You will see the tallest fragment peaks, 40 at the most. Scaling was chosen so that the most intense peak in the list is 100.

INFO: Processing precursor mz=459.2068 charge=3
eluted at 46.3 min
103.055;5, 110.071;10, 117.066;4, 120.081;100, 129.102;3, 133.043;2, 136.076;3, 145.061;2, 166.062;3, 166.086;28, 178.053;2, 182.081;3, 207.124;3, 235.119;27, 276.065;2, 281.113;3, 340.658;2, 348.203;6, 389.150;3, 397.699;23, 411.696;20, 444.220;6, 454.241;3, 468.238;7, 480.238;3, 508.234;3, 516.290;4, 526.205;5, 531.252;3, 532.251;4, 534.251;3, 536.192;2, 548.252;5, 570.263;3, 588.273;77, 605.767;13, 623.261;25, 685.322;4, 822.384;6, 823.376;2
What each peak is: 120.08 imm. F | 588.27 b6 | 166.09 y1 | 235.12 int(PH) | 623.26 int(PHLC(cam)D) | 411.70 b8(2+) | 605.77 b11(2+) | 110.07 imm. H | 468.24 b9(2+) | 444.22 int(ARTD) | 348.20 int(PHL) | 822.38 b8 | 548.25 b10(2+) | 526.21 int(HLC(cam)D) | 685.32 b7 | 117.07 a2 | 207.12 int(PH-CO) | 508.23 int(PHLC(cam)) | 281.11 y2 | 570.26 b6-H2O | 389.15 int(LC(cam)D) | 145.06 b2 | 276.07 int(C(cam)D) | 133.04 imm. C(cam)
Best hit: GSARTDPHLC(cam)DF
Posterior probability: 99%
Chemical formula: C57H86N18O20S
Theoretical neutral mass: 1374.5986 Da
Precursor error: -0.1 ppm
Taxon: Homo sapiens
Order not shown by the fragments: G1-S2, A3-D6

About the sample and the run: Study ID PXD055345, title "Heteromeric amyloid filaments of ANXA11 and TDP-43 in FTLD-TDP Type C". This sample is of Homo sapiens origin. Conditions of this sample: material: prefrontal cortex, sarkosyl-insoluble filament extract; clinical group: FTLD-TDP type C; extract: sarkosyl-insoluble, chymotrypsin digest; fraction: 1. The sample was digested using chymotrypsin. Instrument: Q Exactive Plus, HCD.